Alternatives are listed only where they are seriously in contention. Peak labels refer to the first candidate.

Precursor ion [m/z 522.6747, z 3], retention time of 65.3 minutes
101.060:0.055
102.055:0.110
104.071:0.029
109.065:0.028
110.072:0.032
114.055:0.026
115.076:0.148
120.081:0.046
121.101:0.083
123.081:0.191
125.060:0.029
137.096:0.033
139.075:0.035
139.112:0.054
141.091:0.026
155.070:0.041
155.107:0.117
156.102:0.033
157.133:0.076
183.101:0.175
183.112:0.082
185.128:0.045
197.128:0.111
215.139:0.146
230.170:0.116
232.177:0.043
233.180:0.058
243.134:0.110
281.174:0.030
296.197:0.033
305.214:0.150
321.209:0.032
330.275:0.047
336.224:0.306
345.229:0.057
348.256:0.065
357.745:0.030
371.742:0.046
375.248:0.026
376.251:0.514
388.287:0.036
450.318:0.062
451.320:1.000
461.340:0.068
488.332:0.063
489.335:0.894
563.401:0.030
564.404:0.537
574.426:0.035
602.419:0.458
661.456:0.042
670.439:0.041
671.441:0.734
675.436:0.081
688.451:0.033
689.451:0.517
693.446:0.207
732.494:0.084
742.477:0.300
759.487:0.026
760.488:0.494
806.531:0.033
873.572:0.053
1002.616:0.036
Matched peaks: 451.320: y1 | 564.404: y2 | 693.446: y3 | 806.531: y4 | 376.251: b1 | 489.335: b2 | 602.419: b3 | 689.451: b4 | 760.488: b5 | 873.572: b6 | 1002.616: b7 | 675.436: y3-H2O | 671.441: b4-H2O | 742.477: b5-H2O | 348.256: a1 | 461.340: a2 | 574.426: a3 | 661.456: a4 | 732.494: a5 | 157.133: int(AL-CO) | 185.128: int(AL) | 215.139: int(LE-CO) | 243.134: int(LE) | 102.055: E immonium | 305.214: whole tag
Peptide: [TMTpro]-ALLSALELK[TMTpro], probability 99%
Calculated mass: 1565.0049 Da
Error: -1.7 ppm
Intensity explained: 73%
Bond coverage: 8 of 8
Protein match: Centromere protein F (CENPF, P49454)
Organism: Homo sapiens
Precursor neutral mass: 1565.002 Da

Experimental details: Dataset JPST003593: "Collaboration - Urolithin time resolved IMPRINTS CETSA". The origin of the sample is Homo sapiens. Conditions of this sample: strain: HEK293; material: cells; fraction: 2. The peptides result from digestion with trypsin. The peptide ions were fragmented by HCD; the mass spectrometer was Q Exactive.